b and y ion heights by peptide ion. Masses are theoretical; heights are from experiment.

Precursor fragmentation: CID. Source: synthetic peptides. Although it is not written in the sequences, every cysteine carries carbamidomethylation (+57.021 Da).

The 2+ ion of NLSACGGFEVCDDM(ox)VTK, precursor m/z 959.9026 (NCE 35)
> x=347.2289 y=4.0 (y3)
> x=386.2034 y=4.0 (b4)
> x=492.2122 y=2.0 (y8(2+))
> x=494.2643 y=8.0 (y4)
> x=546.2341 y=10.0 (b5)
> x=603.2555 y=2.0 (b6)
> x=609.2913 y=11.0 (y5)
> x=660.2770 y=5.0 (b7)
> x=687.2892 y=3.0 (y12(2+))
> x=724.3182 y=20.0 (y6)
> x=767.3046 y=24.0 (y13(2+))
> x=802.8231 y=20.0 (y14(2+))
> x=807.3454 y=14.0 (b8)
> x=846.3391 y=69.0 (y15(2+))
> x=884.3488 y=100.0 (y7)
> x=902.8812 y=14.0 (y16(2+))
> x=936.3880 y=27.0 (b9)
> x=983.4172 y=52.0 (y8)
> x=1035.4564 y=22.0 (b10)
> x=1112.4598 y=63.0 (y9)
> x=1195.4871 y=10.0 (b11)
> x=1259.5282 y=21.0 (y10)
> x=1310.5140 y=10.0 (b12)
> x=1316.5497 y=19.0 (y11)
> x=1373.5712 y=59.0 (y12)
> x=1425.5409 y=6.0 (b13)
> x=1533.6018 y=37.0 (y13)
> x=1572.5763 y=4.0 (b14)
> x=1604.6389 y=13.0 (y14)
> x=1671.6448 y=7.0 (b15)
> x=1691.6710 y=9.0 (y15)
> x=1772.6924 y=7.0 (b16)

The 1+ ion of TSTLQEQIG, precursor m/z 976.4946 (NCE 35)
> x=446.2245 y=1.0 (y4)
> x=531.2773 y=5.0 (b5)
> x=574.2831 y=4.0 (y5)
> x=660.3199 y=10.0 (b6)
> x=687.3672 y=3.0 (y6)
> x=788.4149 y=27.0 (y7)
> x=901.4625 y=100.0 (b8)

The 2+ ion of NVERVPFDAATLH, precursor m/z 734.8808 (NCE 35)
> x=370.2085 y=6.5 (y3)
> x=441.2456 y=6.5 (y4)
> x=499.2623 y=10.9 (b4)
> x=512.2827 y=41.3 (y5)
> x=514.7616 y=15.2 (b9(2+))
> x=550.2802 y=37.0 (b10(2+))
> x=563.8038 y=10.9 (y10(2+))
> x=598.3307 y=26.1 (b5)
> x=600.8040 y=2.2 (b11(2+))
> x=627.3097 y=6.5 (y6)
> x=628.3251 y=13.0 (y11(2+))
> x=657.3461 y=2.2 (b12(2+))
> x=677.8593 y=8.7 (y12(2+))
> x=695.3835 y=8.7 (b6)
> x=842.4519 y=8.7 (b7)
> x=871.4308 y=28.3 (y8)
> x=957.4789 y=100.0 (b8)
> x=970.4993 y=6.5 (y9)
> x=1028.5160 y=17.4 (b9)
> x=1099.5531 y=50.0 (b10)
> x=1255.6429 y=2.2 (y11)

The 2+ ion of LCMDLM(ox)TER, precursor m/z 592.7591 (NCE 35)
> x=274.1220 y=31.0 (b2)
> x=304.1616 y=2.0 (y2)
> x=405.1625 y=14.0 (b3)
> x=520.1894 y=8.0 (b4)
> x=536.2170 y=27.0 (y8(2+))
> x=552.2446 y=9.0 (y4)
> x=633.2735 y=3.0 (b5)
> x=665.3287 y=12.0 (y5)
> x=780.3089 y=35.0 (b6)
> x=881.3566 y=1.0 (b7)
> x=911.3961 y=100.0 (y7)
> x=1010.3992 y=2.0 (b8)
> x=1071.4268 y=3.0 (y8)

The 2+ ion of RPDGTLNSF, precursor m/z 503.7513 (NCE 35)
> x=166.0863 y=25.0 (y1)
> x=253.1183 y=37.5 (y2)
> x=254.1611 y=12.5 (b2)
> x=367.1612 y=9.4 (y3)
> x=421.2118 y=100.0 (b8(2+))
> x=480.2453 y=9.4 (y4)
> x=527.2573 y=9.4 (b5)
> x=640.3413 y=28.1 (b6)
> x=753.3414 y=6.2 (y7)
> x=754.3842 y=65.6 (b7)
> x=841.4163 y=43.8 (b8)

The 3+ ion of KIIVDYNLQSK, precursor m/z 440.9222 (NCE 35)
> x=147.1128 y=6.2 (y1)
> x=227.6730 y=6.2 (b4(2+))
> x=234.1448 y=28.8 (y2)
> x=238.1474 y=10.0 (y4(2+))
> x=242.1863 y=5.0 (b2)
> x=285.1865 y=15.0 (b5(2+))
> x=295.1689 y=21.3 (y5(2+))
> x=355.2704 y=40.0 (b3)
> x=362.2034 y=51.3 (y3)
> x=366.7182 y=15.0 (b6(2+))
> x=376.7005 y=32.5 (y6(2+))
> x=423.7396 y=100.0 (b7(2+))
> x=434.2140 y=6.2 (y7(2+))
> x=454.3388 y=31.2 (b4)
> x=475.2875 y=77.5 (y4)
> x=480.2816 y=38.7 (b8(2+))
> x=483.7482 y=12.5 (y8(2+))
> x=540.2902 y=8.8 (y9(2+))
> x=544.3110 y=27.5 (b9(2+))
> x=569.3657 y=86.2 (b5)
> x=587.8270 y=12.5 (b10(2+))
> x=589.3304 y=52.5 (y5)
> x=596.8323 y=5.0 (y10(2+))
> x=732.4291 y=18.8 (b6)
> x=752.3937 y=8.8 (y6)
> x=846.4720 y=17.5 (b7)
> x=867.4207 y=1.2 (y7)

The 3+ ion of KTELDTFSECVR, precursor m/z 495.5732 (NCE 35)
> x=175.1190 y=10.0 (y1)
> x=217.6126 y=6.0 (y3(2+))
> x=274.1874 y=10.0 (y2)
> x=282.1339 y=4.0 (y4(2+))
> x=325.6500 y=56.0 (y5(2+))
> x=344.6792 y=6.0 (b6(2+))
> x=359.1925 y=2.0 (b3)
> x=399.1842 y=22.0 (y6(2+))
> x=418.2134 y=26.0 (b7(2+))
> x=434.2180 y=42.0 (y3)
> x=449.7080 y=5.0 (y7(2+))
> x=461.7295 y=35.0 (b8(2+))
> x=472.2766 y=6.0 (b4)
> x=507.2215 y=1.0 (y8(2+))
> x=526.2507 y=13.0 (b9(2+))
> x=563.2606 y=43.0 (y4)
> x=587.3035 y=12.0 (b5)
> x=606.2661 y=12.0 (b10(2+))
> x=650.2927 y=100.0 (y5)
> x=655.8003 y=20.0 (b11(2+))
> x=688.3512 y=39.0 (b6)
> x=797.3610 y=4.0 (y6)
> x=835.4196 y=36.0 (b7)
> x=922.4517 y=4.0 (b8)

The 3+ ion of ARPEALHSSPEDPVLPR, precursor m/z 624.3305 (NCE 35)
> x=227.6241 y=2.0 (b4(2+))
> x=228.1455 y=3.0 (b2)
> x=272.1717 y=4.0 (y2)
> x=385.2558 y=2.0 (y3)
> x=388.2141 y=34.0 (b7(2+))
> x=431.7301 y=18.0 (b8(2+))
> x=454.2408 y=4.0 (b4)
> x=461.7533 y=25.0 (y8(2+))
> x=475.2462 y=14.0 (b9(2+))
> x=484.3242 y=1.0 (y4)
> x=505.2693 y=2.0 (y9(2+))
> x=523.7725 y=3.0 (b10(2+))
> x=525.2780 y=5.0 (b5)
> x=548.7853 y=2.0 (y10(2+))
> x=581.3770 y=100.0 (y5)
> x=588.2938 y=9.0 (b11(2+))
> x=617.3148 y=4.0 (y11(2+))
> x=638.3621 y=33.0 (b6)
> x=645.8073 y=53.0 (b12(2+))
> x=694.3337 y=2.0 (b13(2+))
> x=696.4039 y=8.0 (y6)
> x=709.3754 y=2.0 (y13(2+))
> x=743.8679 y=4.0 (b14(2+))
> x=775.4210 y=11.0 (b7)
> x=800.4099 y=7.0 (b15(2+))
> x=822.4230 y=7.0 (y15(2+))
> x=825.4465 y=3.0 (y7)
> x=862.4530 y=4.0 (b8)
> x=922.4993 y=43.0 (y8)
> x=949.4850 y=10.0 (b9)
> x=1009.5313 y=11.0 (y9)
> x=1096.5634 y=12.0 (y10)